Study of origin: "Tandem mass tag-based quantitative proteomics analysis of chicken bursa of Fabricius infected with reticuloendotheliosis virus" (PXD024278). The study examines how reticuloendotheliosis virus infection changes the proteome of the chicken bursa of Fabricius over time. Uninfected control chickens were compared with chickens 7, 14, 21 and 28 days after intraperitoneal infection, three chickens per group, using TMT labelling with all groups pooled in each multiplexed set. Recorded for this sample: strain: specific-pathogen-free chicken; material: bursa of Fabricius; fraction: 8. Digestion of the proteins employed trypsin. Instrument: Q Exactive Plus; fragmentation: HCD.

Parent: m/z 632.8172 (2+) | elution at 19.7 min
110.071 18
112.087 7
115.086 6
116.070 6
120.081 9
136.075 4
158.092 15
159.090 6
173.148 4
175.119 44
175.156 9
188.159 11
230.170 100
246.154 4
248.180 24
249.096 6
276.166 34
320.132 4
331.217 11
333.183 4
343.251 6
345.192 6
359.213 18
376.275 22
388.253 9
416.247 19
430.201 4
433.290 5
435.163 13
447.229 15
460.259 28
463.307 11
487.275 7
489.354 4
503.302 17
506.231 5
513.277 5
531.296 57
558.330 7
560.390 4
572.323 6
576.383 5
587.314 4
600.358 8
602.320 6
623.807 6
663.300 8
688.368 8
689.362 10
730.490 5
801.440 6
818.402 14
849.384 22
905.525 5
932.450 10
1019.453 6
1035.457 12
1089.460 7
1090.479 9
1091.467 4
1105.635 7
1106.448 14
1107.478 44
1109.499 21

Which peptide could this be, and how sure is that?
#1 (tmt)-WWSENSAR (0.99)

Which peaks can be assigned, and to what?
112.09	immonium R-NH3
158.09	y1-NH3
159.09	immonium W
175.12	y1
230.17	intact tag
246.15	y2
333.18	y3
388.25	a1
416.25	b1
430.20	y4-NH3
447.23	y4
602.32	b2
623.81	precursor-H2O^2
663.30	y6
689.36	b3
818.40	b4
849.38	y7
932.45	b5